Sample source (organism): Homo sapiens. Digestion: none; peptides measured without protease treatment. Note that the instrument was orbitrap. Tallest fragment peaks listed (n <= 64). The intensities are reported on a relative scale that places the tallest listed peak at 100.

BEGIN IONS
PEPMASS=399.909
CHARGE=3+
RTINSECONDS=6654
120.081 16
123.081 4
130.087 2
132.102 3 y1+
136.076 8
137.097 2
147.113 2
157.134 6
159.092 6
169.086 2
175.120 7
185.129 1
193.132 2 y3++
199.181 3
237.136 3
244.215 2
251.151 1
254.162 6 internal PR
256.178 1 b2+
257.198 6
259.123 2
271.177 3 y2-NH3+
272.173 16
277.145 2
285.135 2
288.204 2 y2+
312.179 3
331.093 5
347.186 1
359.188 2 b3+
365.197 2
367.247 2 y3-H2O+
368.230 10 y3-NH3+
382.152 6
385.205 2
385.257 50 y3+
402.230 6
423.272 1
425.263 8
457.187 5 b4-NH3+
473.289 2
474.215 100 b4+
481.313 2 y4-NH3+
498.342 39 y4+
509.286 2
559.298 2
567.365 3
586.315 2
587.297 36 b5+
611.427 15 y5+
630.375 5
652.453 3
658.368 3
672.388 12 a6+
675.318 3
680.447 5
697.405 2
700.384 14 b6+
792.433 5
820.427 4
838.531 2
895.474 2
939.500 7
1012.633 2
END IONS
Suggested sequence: RVCDIILPRL (0.99)
Chemical formula: C53H96N16O13S
Calculated mass: 1196.7063 Da
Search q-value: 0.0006
Protein match: Pre-mRNA-splicing factor 38A (PRPF38A, Q8NAV1)